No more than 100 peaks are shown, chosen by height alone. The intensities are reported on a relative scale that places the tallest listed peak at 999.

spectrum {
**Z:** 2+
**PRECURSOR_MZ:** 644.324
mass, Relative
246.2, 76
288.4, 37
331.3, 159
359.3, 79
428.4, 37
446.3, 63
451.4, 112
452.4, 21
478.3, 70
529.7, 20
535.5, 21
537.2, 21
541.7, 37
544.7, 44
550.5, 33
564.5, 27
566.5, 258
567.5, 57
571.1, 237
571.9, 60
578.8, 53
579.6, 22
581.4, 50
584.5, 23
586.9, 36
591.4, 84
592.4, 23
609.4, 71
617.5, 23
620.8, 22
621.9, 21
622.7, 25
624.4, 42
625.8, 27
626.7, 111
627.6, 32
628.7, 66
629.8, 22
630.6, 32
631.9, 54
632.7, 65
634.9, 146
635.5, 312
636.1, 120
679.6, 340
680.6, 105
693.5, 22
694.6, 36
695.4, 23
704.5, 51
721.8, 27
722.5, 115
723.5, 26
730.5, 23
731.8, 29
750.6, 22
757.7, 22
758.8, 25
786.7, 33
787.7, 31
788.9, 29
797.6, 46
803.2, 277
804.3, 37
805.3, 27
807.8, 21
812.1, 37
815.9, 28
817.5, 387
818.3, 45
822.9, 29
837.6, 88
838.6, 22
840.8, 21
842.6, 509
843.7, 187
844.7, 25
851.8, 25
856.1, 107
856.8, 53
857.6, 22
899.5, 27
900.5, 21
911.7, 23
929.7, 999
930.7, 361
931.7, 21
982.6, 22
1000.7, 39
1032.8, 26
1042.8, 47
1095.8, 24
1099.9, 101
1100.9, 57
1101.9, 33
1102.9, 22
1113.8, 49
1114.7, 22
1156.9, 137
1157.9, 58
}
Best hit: MGGLSYLDYLR [0.99]
Modified residues: none
Formula: C58H90N14O17S
Share of listed intensity explained: 59%
Bond coverage: 10 of 10
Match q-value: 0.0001
Measured neutral mass: 1286.633 Da
Order not shown by the fragments: none
Labelled peaks: 929.7 y7; 842.6 y6; 930.7 y7 iso1; 679.6 y5; 635.5 p-H2O++; 566.5 y4; 843.7 y6 iso1; 331.3 a4; 1156.9 y10; 722.5 b7; 451.4 y3; 680.6 y5 iso1; 1099.9 y9; 837.6 b8; 591.4 b6-H2O; 359.3 b4; 246.2 b3; 609.4 b6; 446.3 b5; 1157.9 y10 iso1; 567.5 y4 iso1; 1100.9 y9 iso1; 704.5 b7-H2O; 1113.8 b10; 1000.7 b9; 428.4 b5-H2O; 288.4 y2; 723.5 b7 iso1; 1095.8 b10-H2O; 592.4 b6-H2O iso1; 838.6 b8 iso1; 982.6 b9-H2O; 1114.7 b10 iso1; 452.4 y3 iso1

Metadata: The sample is from Selaginella moellendorffii. Sample details: run type: fraction series; material: green tissue; extract: native protein extract, size exclusion chromatography; fraction: SEC fraction 20. The sample was digested using trypsin. Instrument of acquisition: Orbitrap Fusion Lumos. Fragment masses are of low resolution, good to about 0.5 m/z.